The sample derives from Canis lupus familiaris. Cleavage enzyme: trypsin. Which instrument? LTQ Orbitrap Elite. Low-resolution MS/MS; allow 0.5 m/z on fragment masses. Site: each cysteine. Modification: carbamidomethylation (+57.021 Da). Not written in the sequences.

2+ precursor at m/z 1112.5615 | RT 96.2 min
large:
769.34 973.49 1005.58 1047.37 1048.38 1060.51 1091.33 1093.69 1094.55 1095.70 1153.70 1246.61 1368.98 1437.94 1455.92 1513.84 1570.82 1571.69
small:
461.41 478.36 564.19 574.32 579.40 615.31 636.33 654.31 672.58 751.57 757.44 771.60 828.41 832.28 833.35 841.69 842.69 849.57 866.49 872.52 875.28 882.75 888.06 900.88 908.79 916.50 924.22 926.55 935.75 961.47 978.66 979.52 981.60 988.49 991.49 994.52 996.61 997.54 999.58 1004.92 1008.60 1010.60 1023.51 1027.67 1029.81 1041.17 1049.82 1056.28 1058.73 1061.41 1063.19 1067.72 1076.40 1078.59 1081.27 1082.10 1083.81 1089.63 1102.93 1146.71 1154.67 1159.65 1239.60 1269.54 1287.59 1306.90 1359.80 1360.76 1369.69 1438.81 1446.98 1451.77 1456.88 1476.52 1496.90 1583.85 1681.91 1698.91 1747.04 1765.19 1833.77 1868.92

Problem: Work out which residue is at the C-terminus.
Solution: Arginine (R)

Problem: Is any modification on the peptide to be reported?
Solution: Negative.

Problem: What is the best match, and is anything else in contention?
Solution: GGQIGLQGPGLSVSGFPGHSESR, probability 99%

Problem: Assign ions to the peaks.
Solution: [(478.36, "y4+"), (615.31, "y5+"), (636.33, "b7-H2O+"), (654.31, "b7+ or y6-H2O+"), (757.44, "y15++"), (769.34, "y7+"), (916.50, "y8+"), (961.47, "b11-NH3+"), (973.49, "y9+"), (978.66, "b11+"), (991.49, "y20++"), (1060.51, "y10+"), (1061.41, "y10+ isotope"), (1146.71, "b13-H2O+"), (1159.65, "y11+"), (1246.61, "y12+"), (1359.80, "y13+"), (1360.76, "y13+ isotope"), (1455.92, "b16+"), (1456.88, "b16+ isotope"), (1513.84, "y15+"), (1570.82, "y16+"), (1571.69, "y16+ isotope"), (1681.91, "y17-NH3+"), (1698.91, "y17+"), (1747.04, "b19+"), (1868.92, "y19+")]

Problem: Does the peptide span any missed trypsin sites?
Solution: No missed cleavages.

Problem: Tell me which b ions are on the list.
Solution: b11, b16 and b19.

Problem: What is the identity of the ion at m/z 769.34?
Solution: Identity of m/z 769.34: y7+ - the last 7 residues (PGHSESR), charge 1+.